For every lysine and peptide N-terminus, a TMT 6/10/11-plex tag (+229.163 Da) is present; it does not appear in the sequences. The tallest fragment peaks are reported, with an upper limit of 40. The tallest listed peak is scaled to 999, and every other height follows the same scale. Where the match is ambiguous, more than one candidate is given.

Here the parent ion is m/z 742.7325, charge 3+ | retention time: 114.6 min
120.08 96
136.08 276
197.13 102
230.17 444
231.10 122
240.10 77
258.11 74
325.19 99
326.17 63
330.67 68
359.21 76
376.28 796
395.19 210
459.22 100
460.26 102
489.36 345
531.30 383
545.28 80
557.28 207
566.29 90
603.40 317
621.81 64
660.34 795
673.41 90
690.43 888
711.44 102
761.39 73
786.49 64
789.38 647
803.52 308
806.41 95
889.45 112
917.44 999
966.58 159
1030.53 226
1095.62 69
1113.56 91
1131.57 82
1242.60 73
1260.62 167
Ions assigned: {"376.28": "y1", "489.36": "y2", "603.40": "y3", "690.43": "y4", "803.52": "y5", "966.58": "y6", "1095.62": "y7", "359.21": "b1", "460.26": "b2", "531.30": "b3", "660.34": "b4", "789.38": "b5", "917.44": "b6", "1030.53": "b7", "1131.57": "b8", "1260.62": "b9", "673.41": "y4-NH3", "786.49": "y5-NH3", "1113.56": "b8-H2O", "1242.60": "b9-H2O", "761.39": "a5", "889.45": "a6", "231.10": "internal TE", "240.10": "internal EQ-H2O", "258.11": "internal EQ", "136.08": "immonium Y", "230.17": "whole tag"}
Putative peptide: ETAEEQLTEYLSNLK 99%
Modified residues: only the fixed ones
Elemental formula: C92[13C]8H162N20[15N]2O34
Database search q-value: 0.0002
From protein: Conserved oligomeric Golgi complex subunit 1 (Cog1, Q9VGC3)
Protein positions: 513-527
Organism: Drosophila melanogaster
Order not fixed by the main ion series: none

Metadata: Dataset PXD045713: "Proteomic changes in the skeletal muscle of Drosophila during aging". The sample material stems from Drosophila melanogaster. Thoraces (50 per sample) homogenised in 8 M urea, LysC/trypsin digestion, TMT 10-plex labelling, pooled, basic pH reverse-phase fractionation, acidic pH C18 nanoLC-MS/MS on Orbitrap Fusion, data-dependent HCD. Sample conditions: run type: fraction series; strain: w1118; material: thorax (skeletal muscle), male; mixed conditions: age 1 week and 8 weeks; fraction: 15. The peptides result from digestion with trypsin. How were the spectra acquired? On Orbitrap Fusion, using HCD.